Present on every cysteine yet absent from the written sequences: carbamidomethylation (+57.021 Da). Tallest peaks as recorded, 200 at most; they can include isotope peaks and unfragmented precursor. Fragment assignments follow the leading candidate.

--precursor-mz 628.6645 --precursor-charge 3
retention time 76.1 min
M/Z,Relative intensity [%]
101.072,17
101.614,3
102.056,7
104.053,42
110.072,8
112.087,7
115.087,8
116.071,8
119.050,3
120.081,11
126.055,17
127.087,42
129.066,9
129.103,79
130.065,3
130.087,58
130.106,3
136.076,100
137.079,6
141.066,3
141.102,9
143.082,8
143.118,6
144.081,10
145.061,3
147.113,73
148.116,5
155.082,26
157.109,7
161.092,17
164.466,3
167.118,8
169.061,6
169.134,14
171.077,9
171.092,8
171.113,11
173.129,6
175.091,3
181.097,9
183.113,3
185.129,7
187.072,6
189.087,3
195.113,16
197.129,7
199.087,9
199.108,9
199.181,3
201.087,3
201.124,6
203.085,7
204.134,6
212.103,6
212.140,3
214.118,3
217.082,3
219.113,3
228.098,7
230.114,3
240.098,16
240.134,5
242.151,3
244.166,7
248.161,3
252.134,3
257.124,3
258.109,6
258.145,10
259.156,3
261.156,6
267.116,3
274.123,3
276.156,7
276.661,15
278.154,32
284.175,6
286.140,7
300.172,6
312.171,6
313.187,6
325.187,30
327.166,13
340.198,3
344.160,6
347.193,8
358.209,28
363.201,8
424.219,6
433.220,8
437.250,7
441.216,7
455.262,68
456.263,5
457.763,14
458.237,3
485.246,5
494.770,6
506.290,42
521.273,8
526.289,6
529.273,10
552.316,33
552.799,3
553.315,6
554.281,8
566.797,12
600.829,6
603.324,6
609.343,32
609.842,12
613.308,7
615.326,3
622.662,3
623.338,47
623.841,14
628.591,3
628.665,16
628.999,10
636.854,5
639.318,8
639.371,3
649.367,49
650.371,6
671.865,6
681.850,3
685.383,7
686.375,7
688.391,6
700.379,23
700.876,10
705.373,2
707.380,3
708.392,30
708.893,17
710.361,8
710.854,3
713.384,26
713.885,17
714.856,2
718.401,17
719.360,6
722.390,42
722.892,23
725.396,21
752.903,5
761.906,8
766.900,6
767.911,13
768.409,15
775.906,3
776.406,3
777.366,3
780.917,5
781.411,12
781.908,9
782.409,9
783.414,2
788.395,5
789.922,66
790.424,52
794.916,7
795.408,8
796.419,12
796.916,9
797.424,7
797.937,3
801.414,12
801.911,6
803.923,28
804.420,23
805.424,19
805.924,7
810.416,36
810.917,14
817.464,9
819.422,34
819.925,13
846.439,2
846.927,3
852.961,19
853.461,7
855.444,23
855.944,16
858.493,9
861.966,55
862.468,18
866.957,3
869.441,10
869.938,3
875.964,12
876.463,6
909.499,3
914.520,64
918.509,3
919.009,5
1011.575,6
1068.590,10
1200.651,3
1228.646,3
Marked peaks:
101.072 → imm. Q
102.056 → imm. E
104.053 → imm. M
112.087 → imm. R-NH3
120.081 → imm. F
129.103 → y1-H2O
130.087 → y1-NH3
130.106 → y1-H2O iso1
136.076 → imm. Y
137.079 → imm. Y iso1
144.081 → b2-NH3++
147.113 → y1
148.116 → y1 iso1
240.134 → int GSI-H2O
258.145 → int GSI
278.154 → y2
433.220 → b3
441.216 → y3
494.770 → b8++
566.797 → b10++
603.324 → b5
622.662 → parent-H2O+++
623.338 → b11++
623.841 → b11++ iso1
628.665 → parent+++
628.999 → parent+++ iso1
639.318 → y5
671.865 → b12++
713.384 → b13-H2O++
713.885 → b13-H2O++ iso1
722.390 → b13++
722.892 → b13++ iso1
794.916 → b14-H2O++
795.408 → b14-NH3++
803.923 → b14++
804.420 → b14++ iso1
855.444 → y15-H2O++
855.944 → y15-H2O++ iso1
869.441 → b15++
869.938 → b15++ iso1
1228.646 → b11-NH3
First choice: RFEGLTQRGSIPTYMK
Probability correct: 99%
Formula: C83H134N24O24S | Theoretical neutral mass: 1882.9724 Da | Mass error: -0.4 ppm | Bond coverage: 9 of 15 | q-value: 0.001 | Protein's organism: Mus musculus | Precursor neutral mass: 1882.972 Da | Residues the ladder does not order: R1-E3, G4-L5, T6-R8, G9-S10

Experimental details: The biological source of the sample is Mus musculus. Proteins were digested with trypsin. Acquired with HCD fragmentation.